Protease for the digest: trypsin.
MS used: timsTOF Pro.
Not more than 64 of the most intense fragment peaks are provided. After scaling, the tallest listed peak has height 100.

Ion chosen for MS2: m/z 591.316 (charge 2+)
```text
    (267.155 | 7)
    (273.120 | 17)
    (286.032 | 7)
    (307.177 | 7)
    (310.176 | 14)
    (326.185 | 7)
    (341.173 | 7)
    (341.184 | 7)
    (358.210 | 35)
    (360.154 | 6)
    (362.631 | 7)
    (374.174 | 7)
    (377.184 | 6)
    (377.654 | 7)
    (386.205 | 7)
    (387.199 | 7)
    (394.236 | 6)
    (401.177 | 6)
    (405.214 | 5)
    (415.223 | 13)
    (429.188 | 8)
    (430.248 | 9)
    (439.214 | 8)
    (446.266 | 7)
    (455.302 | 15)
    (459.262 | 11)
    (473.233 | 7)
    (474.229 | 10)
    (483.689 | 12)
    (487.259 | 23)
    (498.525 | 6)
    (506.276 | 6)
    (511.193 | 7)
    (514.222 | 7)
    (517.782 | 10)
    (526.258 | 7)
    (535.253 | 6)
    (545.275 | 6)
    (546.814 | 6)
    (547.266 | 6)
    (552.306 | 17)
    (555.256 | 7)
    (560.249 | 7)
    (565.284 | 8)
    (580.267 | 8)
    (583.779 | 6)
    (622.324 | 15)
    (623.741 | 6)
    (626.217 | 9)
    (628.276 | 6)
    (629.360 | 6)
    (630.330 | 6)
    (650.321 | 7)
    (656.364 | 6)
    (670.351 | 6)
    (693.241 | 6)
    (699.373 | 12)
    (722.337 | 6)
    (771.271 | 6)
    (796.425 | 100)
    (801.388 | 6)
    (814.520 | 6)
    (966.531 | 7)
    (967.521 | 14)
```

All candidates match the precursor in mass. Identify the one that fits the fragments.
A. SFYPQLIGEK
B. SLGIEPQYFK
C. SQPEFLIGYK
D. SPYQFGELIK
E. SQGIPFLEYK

Best fit: E
For the b and y ions, the match counts are 1 for A, 0 for B, 2 for C, 0 for D and 9 for E.

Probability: 0.99
Assignments:
b3	273.12
y2	310.18
y5-H2O^2+	341.18
a4	358.21
b4	386.21
y3	439.21
internal PFLE	487.26
y4	552.31
b6	630.33
internal PFLEY	650.32
y5	699.37
y6	796.43
y8	966.53